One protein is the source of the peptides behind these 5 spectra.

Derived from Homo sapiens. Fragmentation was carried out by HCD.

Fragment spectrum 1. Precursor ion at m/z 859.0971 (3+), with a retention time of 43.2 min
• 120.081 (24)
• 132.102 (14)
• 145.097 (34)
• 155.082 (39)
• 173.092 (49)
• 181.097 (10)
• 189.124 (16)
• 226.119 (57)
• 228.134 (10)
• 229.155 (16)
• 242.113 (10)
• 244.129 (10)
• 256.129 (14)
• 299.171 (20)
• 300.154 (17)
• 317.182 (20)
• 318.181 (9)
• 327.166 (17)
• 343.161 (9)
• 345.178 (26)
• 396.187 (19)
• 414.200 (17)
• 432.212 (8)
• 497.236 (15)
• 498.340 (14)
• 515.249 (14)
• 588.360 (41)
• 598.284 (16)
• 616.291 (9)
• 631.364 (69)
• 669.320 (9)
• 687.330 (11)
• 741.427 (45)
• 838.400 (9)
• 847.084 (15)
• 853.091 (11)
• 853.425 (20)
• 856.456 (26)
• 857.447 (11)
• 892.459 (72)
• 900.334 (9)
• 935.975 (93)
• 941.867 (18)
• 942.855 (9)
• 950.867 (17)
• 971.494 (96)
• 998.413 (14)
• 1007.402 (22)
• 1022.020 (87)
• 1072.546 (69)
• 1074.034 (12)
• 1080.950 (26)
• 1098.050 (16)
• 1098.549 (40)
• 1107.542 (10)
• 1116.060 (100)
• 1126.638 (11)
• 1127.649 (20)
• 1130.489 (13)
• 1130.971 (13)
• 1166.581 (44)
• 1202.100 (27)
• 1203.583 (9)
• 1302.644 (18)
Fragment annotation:
- immonium F, 120.08
- y(1), 132.10
- a(2), 145.10
- b(2)-18, 155.08
- b(2), 173.09
- b(3)-18, 226.12
- y(2), 229.16
- b(3), 244.13
- internal ASP, 256.13
- internal GEL, 300.15
- a(4), 317.18
- b(4)-18, 327.17
- b(4), 345.18
- b(5)-18, 414.20
- b(5), 432.21
- y(4), 498.34
- b(6)-18, 515.25
- b(7)-18, 616.29
- b(8)-18, 687.33
- y(7), 741.43
- prec-18^3+, 853.09
- prec-17^3+, 853.43
- y(8), 856.46
- y(17)^2+, 892.46
- y(18)^2+, 935.98
- y(19)^2+, 971.49
- y(20)^2+, 1022.02
- y(21)^2+, 1072.55
- y(11), 1098.55
- y(22)-17^2+, 1107.54
- y(22)^2+, 1116.06
- y(23)^2+, 1166.58
- y(24)^2+, 1202.10
- y(13), 1302.64
Likeliest peptide: ATATSTTASPLRDGFGGQDGGELRPL [99%]

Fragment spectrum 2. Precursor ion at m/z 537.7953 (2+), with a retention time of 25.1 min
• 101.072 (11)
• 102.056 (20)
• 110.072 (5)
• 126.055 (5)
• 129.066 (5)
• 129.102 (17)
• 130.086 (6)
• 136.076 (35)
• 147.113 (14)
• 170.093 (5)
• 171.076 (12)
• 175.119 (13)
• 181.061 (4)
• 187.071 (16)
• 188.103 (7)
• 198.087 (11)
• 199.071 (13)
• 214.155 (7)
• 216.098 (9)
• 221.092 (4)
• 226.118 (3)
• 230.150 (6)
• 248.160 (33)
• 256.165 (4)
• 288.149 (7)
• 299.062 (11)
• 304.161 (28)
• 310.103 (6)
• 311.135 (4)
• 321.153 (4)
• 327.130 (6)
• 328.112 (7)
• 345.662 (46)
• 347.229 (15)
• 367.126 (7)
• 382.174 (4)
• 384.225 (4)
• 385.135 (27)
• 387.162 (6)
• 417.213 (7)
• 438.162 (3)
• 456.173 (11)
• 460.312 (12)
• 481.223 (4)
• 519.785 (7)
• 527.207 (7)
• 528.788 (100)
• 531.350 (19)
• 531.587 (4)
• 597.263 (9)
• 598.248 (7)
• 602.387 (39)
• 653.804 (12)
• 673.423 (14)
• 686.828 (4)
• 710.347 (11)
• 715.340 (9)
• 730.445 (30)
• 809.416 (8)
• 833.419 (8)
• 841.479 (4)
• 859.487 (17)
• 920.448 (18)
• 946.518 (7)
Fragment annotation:
- a(1), 101.07
- immonium E, 102.06
- internal GA, 129.07
- y(1)-18, 129.10
- y(1)-17, 130.09
- y(1), 147.11
- internal EG, 187.07
- a(2), 188.10
- b(2)-18, 198.09
- b(2)-17, 199.07
- b(2), 216.10
- y(2)-18, 230.15
- y(2), 248.16
- internal AAL, 256.17
- b(3)-18, 327.13
- b(3)-17, 328.11
- y(3), 347.23
- b(4)-17, 385.14
- b(5)-17, 456.17
- y(4), 460.31
- b(6)-17, 527.21
- prec-18^2+, 528.79
- y(5), 531.35
- b(7)-18, 597.26
- b(7)-17, 598.25
- y(6), 602.39
- y(7), 673.42
- b(8)-18, 710.35
- y(8), 730.45
- b(9)-18, 809.42
- y(9)-18, 841.48
- y(9), 859.49
- y(10), 946.52
Likeliest peptide: QSEGAAALVTK [99%]

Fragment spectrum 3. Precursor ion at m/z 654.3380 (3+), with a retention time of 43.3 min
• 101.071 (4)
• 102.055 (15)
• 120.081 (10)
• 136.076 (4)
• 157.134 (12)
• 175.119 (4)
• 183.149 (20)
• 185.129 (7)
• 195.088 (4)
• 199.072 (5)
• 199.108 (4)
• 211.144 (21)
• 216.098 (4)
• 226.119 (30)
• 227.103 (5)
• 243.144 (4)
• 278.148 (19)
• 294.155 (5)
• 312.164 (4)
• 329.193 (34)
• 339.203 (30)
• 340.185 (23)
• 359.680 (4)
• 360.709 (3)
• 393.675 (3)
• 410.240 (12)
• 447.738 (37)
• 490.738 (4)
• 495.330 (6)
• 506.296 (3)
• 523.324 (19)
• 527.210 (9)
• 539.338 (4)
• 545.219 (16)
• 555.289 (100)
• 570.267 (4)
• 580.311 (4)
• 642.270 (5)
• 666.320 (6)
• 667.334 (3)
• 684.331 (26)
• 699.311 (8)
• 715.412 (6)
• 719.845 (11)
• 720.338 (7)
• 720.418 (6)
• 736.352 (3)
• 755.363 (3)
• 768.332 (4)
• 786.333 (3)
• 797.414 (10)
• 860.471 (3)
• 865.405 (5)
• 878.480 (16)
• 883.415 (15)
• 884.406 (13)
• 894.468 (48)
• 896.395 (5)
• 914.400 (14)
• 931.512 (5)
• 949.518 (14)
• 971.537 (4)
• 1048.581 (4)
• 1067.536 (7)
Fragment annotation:
- immonium Q, 101.07
- immonium E, 102.06
- a(2), 157.13
- y(1), 175.12
- internal LP-28, 183.15
- b(2), 185.13
- internal EP-28, 199.11
- internal LP, 211.14
- internal PQ, 226.12
- internal EP, 227.10
- y(5)^2+, 278.15
- y(3)-17, 312.16
- y(3), 329.19
- internal LPQ, 339.20
- internal EPL, 340.19
- b(4), 410.24
- y(8)^2+, 447.74
- a(5), 495.33
- b(5)-17, 506.30
- b(5), 523.32
- internal PGSSSE, 545.22
- y(5), 555.29
- internal PQLPGS, 580.31
- y(6)-18, 666.32
- y(6), 684.33
- y(14)^2+, 719.85
- y(7), 797.41
- y(8), 894.47
- b(11), 1067.54
Likeliest peptide: ALPQLPGSSSEPLEPEPGR [99%]

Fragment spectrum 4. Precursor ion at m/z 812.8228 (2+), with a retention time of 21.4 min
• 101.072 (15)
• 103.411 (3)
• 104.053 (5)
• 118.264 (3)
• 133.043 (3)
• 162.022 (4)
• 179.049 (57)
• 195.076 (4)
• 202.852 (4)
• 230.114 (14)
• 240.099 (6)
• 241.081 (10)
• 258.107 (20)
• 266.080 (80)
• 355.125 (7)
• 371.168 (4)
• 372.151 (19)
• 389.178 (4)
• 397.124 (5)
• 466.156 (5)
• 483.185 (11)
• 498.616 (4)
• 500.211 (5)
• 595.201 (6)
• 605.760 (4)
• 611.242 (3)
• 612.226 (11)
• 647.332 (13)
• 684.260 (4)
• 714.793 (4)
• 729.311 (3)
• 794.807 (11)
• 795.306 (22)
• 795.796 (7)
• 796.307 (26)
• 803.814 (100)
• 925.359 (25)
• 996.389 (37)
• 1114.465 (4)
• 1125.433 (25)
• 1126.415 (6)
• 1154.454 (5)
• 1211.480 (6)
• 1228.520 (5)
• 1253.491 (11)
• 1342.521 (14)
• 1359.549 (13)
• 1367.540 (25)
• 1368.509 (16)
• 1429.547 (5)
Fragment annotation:
- a(1), 101.07
- immonium M, 104.05
- immonium C(cam), 133.04
- y(1), 179.05
- a(2), 230.11
- b(2)-18, 240.10
- b(2)-17, 241.08
- b(2), 258.11
- y(2), 266.08
- b(3)-17, 355.13
- b(3), 372.15
- y(3), 397.12
- b(4)-17, 483.19
- b(4), 500.21
- b(11)-18^2+, 605.76
- b(5)-18, 611.24
- b(5)-17, 612.23
- b(13)-18^2+, 714.79
- y(7), 796.31
- prec-18^2+, 803.81
- y(8), 925.36
- y(9), 996.39
- b(9), 1114.47
- y(10), 1125.43
- b(11)-17, 1211.48
- b(11), 1228.52
- y(11), 1253.49
- b(12)-17, 1342.52
- b(12), 1359.55
- y(12), 1367.54
Likeliest peptide: QENQEAEREGGMSC(+57.02) [99%]

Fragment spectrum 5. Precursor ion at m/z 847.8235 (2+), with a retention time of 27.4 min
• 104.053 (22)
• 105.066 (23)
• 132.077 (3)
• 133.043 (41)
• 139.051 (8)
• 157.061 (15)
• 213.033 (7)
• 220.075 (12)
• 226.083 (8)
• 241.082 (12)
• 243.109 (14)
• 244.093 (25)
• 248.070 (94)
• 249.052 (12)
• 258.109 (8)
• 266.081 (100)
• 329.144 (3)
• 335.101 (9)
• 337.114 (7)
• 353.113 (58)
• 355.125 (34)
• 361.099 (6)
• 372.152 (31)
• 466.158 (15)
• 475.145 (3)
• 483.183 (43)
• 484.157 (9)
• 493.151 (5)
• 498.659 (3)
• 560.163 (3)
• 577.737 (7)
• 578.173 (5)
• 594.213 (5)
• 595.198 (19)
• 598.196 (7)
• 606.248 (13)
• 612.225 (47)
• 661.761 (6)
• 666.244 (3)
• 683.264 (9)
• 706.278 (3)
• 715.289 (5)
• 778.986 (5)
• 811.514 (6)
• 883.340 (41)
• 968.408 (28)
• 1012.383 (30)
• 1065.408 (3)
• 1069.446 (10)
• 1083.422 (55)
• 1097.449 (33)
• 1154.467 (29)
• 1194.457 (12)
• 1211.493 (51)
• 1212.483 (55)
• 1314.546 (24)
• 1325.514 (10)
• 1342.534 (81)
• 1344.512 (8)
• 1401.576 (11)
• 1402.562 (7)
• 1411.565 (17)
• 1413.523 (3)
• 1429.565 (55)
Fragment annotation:
- immonium M, 104.05
- immonium C(cam), 133.04
- internal EN-18, 226.08
- b(2), 241.08
- internal NQ, 243.11
- internal EN, 244.09
- y(2)-18, 248.07
- internal QE, 258.11
- y(2), 266.08
- internal QEA, 329.14
- y(3)-18, 335.10
- b(3)-18, 337.11
- y(3), 353.11
- b(3), 355.13
- internal ENQ, 372.15
- b(4)-17, 466.16
- b(4), 483.18
- y(4), 484.16
- b(10)^2+, 577.74
- b(5)-18, 594.21
- b(5)-17, 595.20
- y(6), 598.20
- b(11)^2+, 606.25
- b(5), 612.23
- y(12)-18^2+, 661.76
- b(6), 683.26
- b(13)-18^2+, 706.28
- b(13)^2+, 715.29
- y(8), 883.34
- b(8), 968.41
- y(9), 1012.38
- y(10)-18, 1065.41
- y(10), 1083.42
- b(9), 1097.45
- b(10), 1154.47
- b(11)-17, 1194.46
- b(11), 1211.49
- a(12), 1314.55
- b(12)-17, 1325.51
- b(12), 1342.53
- a(13), 1401.58
- b(13)-18, 1411.57
- b(13), 1429.57
Likeliest peptide: (-17.03)-QENQEAEREGGMSC(+57.02)S [99%]

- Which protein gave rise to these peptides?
  Prolyl hydroxylase EGLN2 (EGLN2, Q96KS0).

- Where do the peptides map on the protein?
  ALPQLPGSSSEPLEPEPGR (13-31), ATATSTTASPLRDGFGGQDGGELRPL (66-91), QSEGAAALVTK (92-102), QENQEAEREGGMSC (139-152), QENQEAEREGGMSCS (139-153).

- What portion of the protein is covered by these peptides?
  71 out of 407 residues (17%).